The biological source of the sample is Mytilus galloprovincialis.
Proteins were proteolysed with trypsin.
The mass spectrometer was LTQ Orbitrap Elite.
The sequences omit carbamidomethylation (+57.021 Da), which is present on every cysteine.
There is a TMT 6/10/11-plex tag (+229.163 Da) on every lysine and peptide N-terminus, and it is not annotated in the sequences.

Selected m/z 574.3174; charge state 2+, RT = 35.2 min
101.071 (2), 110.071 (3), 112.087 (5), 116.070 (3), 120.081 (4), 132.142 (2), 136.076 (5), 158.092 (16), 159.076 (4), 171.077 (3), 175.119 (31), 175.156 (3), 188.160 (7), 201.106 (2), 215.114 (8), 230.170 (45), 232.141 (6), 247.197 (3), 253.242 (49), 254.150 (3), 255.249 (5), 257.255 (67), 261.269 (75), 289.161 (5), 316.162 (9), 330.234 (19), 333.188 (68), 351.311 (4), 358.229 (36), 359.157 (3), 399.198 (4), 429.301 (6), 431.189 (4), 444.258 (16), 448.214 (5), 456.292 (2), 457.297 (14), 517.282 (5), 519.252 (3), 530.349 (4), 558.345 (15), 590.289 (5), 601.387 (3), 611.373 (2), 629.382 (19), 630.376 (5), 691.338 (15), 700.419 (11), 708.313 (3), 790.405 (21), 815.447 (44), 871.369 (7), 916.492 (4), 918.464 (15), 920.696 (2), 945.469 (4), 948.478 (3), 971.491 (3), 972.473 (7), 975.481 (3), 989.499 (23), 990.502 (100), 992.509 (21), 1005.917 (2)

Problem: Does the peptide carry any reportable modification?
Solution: No, nothing to report.

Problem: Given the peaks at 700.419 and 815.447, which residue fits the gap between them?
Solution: The interval measures 115.028 and matches aspartate (D), residue mass 115.027.

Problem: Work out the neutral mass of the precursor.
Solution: 1146.620 Da, i.e. (m/z − 1.00728) × 2.

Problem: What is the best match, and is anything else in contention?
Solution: QVTAADTGR
How sure: confident

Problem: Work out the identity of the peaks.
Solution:
y3	333.188
cleaved tag	230.170
b6	815.447
b1	358.229
y1	175.119
y8	790.405
b4	629.382
a1	330.234
y1-NH3	158.092
y7	691.338
b3	558.345
b2	457.297
b5	700.419
y3-NH3	316.162
y2-NH3	215.114
a2	429.301
y2	232.141
y6	590.289
immonium R-NH3	112.087
y4	448.214
b7	916.492
y4-NH3	431.189
a3	530.349
internal TG	159.076
y5	519.252
internal TAAD	359.157
a4	601.387
immonium Q	101.071
b4-H2O	611.373

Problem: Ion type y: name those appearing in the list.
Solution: y1, y2, y3, y4, y5, y6, y7 and y8.

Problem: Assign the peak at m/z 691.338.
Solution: The ion at m/z 691.338 is y7, corresponding to the last 7 residues (TAADTGR), charge 1+.

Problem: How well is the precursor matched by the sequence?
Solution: The m/z should be 574.3171 in theory, so the error is +0.6 ppm.